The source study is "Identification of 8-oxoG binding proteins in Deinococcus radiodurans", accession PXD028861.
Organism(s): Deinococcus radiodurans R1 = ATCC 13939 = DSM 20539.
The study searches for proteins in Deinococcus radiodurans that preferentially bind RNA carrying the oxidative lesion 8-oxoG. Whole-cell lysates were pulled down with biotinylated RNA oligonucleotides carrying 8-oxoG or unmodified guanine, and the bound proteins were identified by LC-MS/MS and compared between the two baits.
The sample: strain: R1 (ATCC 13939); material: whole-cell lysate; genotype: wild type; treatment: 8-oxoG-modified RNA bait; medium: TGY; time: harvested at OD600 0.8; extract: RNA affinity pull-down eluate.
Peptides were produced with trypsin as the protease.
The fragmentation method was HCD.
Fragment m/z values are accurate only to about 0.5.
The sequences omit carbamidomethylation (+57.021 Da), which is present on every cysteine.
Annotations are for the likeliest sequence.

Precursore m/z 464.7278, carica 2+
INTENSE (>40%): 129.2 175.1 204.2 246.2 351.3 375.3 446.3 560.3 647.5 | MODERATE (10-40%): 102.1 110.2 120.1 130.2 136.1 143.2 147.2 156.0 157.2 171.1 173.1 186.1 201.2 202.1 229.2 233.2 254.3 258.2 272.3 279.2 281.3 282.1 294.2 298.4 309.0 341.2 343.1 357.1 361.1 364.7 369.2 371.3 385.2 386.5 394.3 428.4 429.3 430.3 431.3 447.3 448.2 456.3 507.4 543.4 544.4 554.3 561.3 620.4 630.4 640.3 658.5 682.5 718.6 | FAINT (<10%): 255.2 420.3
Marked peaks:
ion	m/z
y1 +R	175.1
y2 +A	246.2
y3 +E	375.3
y4 +A	446.3
y5 +N	560.3
y6 +S	647.5
b3 +[Gln->pyro-Glu]-QGL	282.1
b4 +S	369.2
b6 +NA	554.3
y2-NH3	229.2
y5-NH3	543.4
a3	254.3
y4 13C	447.3
y5-NH3 13C	544.4
y5 13C	561.3
ID: [Gln->pyro-Glu]-QGLSNAEAR
Certainty: 99%
Modified residues: cyclisation to pyroglutamate on the N-terminus | Chemical formula: C37H61N13O15 | Precursor mass error: +0.0 ppm | Intensity explained: 40% | Bond coverage: 6 of 8 | Protein: Uncharacterized protein (DR_1483, Q9RUA8) | Taxon: Deinococcus radiodurans | Precursor neutral mass: 927.441 Da | Residues the ladder does not order: Q1-L3